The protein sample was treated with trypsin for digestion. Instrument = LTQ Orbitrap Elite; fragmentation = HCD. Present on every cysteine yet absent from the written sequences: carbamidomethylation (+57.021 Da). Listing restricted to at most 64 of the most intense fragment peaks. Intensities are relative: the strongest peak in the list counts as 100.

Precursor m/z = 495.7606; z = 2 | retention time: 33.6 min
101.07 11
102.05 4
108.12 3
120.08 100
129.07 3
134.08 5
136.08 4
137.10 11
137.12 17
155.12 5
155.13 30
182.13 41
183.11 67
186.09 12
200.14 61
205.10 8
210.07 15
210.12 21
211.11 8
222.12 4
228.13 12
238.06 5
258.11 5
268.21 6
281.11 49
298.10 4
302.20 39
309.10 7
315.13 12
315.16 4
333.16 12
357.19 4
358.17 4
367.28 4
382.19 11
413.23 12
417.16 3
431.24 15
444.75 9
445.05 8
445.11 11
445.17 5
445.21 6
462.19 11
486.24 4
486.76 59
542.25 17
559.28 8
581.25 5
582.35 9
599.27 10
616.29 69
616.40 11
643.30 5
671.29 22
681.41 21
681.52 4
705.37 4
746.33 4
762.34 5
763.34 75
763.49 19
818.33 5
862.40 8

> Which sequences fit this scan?
QVFGQEFK(+8.01)
Estimated confidence: 99%

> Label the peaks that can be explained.
155.13 = y1, 302.20 = y2, 431.24 = y3, 559.28 = y4, 382.19 = y6 2+, 228.13 = b2, 137.12 = y1-H2O, 413.23 = y3-H2O, 210.12 = b2-H2O, 211.11 = b2-NH3, 357.19 = b3-H2O, 358.17 = b3-NH3, 542.25 = b5-H2O, 101.07 = a1, 200.14 = a2, 486.76 = parent-H2O 2+, 186.09 = internal GQ, 205.10 = internal FG, 258.11 = internal QE, 315.13 = internal GQE, 333.16 = internal FGQ, 102.05 = E immonium, 120.08 = F immonium

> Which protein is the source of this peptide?
Orotidine 5'-phosphate decarboxylase (pyrF, P58640), residues 178 to 185.